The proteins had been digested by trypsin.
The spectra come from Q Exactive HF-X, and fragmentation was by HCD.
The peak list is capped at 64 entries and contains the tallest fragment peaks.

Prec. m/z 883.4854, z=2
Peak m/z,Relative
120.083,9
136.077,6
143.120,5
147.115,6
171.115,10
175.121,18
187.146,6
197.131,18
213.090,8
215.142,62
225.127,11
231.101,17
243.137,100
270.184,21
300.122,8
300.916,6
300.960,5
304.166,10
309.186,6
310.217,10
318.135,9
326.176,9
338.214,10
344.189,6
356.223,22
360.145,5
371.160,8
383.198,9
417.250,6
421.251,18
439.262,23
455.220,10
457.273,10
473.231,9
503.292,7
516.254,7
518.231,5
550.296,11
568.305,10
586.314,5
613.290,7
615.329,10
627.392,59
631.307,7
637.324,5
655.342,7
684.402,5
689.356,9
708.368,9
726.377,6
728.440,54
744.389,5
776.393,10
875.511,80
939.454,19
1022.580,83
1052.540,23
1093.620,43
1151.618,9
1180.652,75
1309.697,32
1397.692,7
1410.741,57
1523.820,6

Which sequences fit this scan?
* ELITESAFFTPLLER (confident, 99%)

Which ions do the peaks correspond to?
243.137 [b2]; 1022.580 [y8]; 875.511 [y7]; 1180.652 [y10]; 215.142 [a2]; 627.392 [y5]; 1410.741 [y12]; 728.440 [y6]; 1093.620 [y9]; 1309.697 [y11]; 439.262 [b4-H2O]; 356.223 [b3]; 175.121 [y1]; 231.101 [int. TE]; 225.127 [b2-H2O]; 568.305 [b5-H2O]; 304.166 [y2]; 338.214 [b3-H2O]; 457.273 [b4]; 326.176 [int. ITE-H2O]; 120.083 [immonium F]; 318.135 [int. TES]; 300.122 [int. TES-H2O]; 213.090 [int. TE-H2O]; 726.377 [b7-H2O]; 417.250 [y3]; 344.189 [int. ITE]; 1523.820 [y13]; 744.389 [b7]; 586.314 [b5]